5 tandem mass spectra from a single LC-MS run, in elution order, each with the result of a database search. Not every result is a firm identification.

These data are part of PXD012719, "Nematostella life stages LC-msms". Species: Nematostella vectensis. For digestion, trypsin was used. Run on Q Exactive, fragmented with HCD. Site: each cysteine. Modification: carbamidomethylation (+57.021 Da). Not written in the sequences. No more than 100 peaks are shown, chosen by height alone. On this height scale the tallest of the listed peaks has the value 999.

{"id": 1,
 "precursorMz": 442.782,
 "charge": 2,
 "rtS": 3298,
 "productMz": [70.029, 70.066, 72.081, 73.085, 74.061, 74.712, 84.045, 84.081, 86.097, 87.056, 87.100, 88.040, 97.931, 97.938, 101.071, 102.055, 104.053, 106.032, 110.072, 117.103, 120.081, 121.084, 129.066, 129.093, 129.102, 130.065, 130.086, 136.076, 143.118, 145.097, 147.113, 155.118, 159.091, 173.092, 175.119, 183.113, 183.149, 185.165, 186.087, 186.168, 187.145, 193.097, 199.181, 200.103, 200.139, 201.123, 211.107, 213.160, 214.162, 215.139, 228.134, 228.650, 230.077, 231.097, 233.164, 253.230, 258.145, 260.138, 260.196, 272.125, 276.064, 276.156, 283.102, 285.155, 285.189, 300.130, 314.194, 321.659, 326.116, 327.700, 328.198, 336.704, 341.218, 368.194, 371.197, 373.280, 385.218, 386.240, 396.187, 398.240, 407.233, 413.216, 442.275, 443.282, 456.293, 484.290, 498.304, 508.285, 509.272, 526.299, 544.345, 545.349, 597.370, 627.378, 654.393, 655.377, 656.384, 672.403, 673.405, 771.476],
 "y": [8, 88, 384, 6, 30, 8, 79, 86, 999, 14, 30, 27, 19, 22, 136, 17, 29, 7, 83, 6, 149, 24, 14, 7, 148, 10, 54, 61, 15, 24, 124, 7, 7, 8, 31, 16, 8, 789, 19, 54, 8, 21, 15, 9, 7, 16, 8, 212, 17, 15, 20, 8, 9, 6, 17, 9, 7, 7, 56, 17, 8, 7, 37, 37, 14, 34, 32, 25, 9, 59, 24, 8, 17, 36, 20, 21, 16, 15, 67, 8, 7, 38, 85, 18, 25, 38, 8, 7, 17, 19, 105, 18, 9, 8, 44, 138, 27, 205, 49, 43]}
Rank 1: unidentified

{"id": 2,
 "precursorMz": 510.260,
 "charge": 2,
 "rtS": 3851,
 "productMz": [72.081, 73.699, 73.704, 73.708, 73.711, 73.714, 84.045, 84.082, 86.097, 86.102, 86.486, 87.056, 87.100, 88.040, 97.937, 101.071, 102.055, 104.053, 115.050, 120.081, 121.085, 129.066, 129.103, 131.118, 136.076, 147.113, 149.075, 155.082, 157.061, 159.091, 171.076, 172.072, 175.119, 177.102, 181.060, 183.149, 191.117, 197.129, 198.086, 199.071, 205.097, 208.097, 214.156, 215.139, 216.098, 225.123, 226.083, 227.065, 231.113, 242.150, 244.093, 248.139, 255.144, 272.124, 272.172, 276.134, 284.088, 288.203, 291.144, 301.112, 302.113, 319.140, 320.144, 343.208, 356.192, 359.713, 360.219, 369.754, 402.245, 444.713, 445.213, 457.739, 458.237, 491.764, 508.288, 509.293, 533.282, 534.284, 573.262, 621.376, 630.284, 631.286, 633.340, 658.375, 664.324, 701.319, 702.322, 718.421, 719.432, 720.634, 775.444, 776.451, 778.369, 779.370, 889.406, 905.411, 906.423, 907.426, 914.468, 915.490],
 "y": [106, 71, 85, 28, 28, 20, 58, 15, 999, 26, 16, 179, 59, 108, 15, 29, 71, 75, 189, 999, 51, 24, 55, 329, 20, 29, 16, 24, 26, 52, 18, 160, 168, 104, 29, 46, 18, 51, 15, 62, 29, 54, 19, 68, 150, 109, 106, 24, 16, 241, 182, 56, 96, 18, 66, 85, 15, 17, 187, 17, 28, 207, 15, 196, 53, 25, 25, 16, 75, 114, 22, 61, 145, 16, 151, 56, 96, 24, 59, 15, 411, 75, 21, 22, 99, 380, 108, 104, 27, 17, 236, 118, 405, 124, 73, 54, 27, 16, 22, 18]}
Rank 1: LQNMMNLR (firm)
Calculated monoisotopic mass: 1018.5052 Da | Bonds covered: 6 of 7
Ion assignments:
175.119 → y1
288.203 → y2
402.245 → y3
533.282 → y4
664.324 → y5
778.369 → y6
242.150 → b2
356.192 → b3
889.406 → y7-NH3
225.123 → b2-NH3
214.156 → a2
84.045 → immonium Q-NH3
86.097 → immonium L/I
87.056 → immonium N
101.071 → immonium Q
104.053 → immonium M
534.284 → y4 isotope
779.370 → y6 isotope
Further peaks fit a co-eluting peptide: NEGPIGLYR [z=2] - b2 244.093, b3 301.112, y4 508.288, y6 718.421, y7 775.444

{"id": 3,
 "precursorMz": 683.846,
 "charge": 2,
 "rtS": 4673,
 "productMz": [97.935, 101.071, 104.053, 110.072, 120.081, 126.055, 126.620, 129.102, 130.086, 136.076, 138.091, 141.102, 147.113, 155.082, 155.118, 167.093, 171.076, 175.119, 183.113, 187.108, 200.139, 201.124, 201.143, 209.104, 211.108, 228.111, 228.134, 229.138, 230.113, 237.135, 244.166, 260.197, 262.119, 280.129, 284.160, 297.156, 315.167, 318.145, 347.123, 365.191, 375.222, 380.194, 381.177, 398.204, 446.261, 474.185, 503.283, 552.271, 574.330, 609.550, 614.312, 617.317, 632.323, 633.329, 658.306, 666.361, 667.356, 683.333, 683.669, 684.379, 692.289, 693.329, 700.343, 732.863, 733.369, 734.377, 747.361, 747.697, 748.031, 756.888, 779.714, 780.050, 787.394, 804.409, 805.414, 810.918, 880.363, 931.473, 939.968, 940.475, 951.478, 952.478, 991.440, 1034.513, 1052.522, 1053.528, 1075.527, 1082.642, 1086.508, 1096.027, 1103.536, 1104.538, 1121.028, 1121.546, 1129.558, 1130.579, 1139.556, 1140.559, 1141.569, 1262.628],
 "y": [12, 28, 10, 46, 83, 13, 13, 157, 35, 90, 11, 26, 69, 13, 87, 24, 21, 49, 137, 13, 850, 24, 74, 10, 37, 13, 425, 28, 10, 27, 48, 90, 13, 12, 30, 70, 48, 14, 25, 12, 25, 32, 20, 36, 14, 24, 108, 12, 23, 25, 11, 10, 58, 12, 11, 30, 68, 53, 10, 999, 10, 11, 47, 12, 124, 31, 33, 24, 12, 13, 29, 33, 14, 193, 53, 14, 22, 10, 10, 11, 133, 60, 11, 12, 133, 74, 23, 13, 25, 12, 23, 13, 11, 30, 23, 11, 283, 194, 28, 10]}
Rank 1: NLSTFATEGADLK (firm)
Calculated monoisotopic mass: 1365.6776 Da | Bonds covered: 11 of 12
Ion assignments:
147.113 → y1
260.197 → y2
375.222 → y3
446.261 → y4
503.283 → y5
632.323 → y6
733.369 → y7
804.409 → y8
951.478 → y9
1052.522 → y10
1139.556 → y11
228.134 → b2
315.167 → b3
129.102 → y1-H2O
130.086 → y1-NH3
614.312 → y6-H2O
1034.513 → y10-H2O
1121.546 → y11-H2O
211.108 → b2-NH3
297.156 → b3-H2O
398.204 → b4-H2O
200.139 → a2
183.113 → LS-H2O internal
201.124 → LS internal
120.081 → immonium F
201.143 → a2 isotope
229.138 → b2 isotope
633.329 → y6 isotope
734.377 → y7 isotope
805.414 → y8 isotope
952.478 → y9 isotope
1053.528 → y10 isotope
1140.559 → y11 isotope
1141.569 → y11 2nd isotope

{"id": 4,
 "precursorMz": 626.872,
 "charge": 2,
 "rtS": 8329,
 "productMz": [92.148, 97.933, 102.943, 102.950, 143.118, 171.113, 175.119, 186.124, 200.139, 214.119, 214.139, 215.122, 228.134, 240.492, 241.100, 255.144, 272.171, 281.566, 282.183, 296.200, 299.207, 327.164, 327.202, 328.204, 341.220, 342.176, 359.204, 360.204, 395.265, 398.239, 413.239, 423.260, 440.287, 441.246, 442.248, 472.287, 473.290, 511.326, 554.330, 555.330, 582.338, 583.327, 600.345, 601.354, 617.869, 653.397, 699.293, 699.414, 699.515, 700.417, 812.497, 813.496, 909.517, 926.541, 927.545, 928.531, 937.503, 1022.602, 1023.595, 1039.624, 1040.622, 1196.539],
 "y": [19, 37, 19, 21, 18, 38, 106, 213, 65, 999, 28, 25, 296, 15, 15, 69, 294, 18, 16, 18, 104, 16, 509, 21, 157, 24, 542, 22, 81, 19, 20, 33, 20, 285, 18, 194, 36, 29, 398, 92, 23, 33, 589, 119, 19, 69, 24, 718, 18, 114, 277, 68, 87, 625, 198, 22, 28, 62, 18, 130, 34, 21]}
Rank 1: no reliable match

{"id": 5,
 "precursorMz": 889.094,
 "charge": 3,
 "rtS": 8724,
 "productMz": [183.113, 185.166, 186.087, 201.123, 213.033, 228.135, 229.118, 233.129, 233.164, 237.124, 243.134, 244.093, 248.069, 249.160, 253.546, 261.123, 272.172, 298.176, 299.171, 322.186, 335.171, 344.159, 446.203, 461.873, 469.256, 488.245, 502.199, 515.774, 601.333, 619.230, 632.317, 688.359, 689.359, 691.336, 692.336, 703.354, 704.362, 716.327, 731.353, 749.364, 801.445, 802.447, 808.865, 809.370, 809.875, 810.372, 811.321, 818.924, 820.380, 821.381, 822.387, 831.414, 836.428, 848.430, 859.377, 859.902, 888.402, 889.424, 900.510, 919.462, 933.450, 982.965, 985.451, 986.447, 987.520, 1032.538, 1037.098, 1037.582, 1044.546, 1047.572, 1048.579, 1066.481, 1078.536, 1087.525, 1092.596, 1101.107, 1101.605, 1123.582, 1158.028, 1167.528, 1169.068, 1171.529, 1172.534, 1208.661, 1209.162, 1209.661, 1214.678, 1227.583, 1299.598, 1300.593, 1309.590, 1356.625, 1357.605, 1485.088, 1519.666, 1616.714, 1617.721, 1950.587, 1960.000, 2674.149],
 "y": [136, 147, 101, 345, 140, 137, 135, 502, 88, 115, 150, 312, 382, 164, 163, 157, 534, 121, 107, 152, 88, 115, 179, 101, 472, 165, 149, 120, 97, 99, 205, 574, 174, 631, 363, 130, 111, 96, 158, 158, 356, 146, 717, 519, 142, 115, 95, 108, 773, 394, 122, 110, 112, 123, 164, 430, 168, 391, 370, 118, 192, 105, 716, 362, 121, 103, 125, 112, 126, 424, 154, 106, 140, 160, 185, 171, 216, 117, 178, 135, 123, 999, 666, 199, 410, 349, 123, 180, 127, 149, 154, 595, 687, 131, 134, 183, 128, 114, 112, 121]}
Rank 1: not identified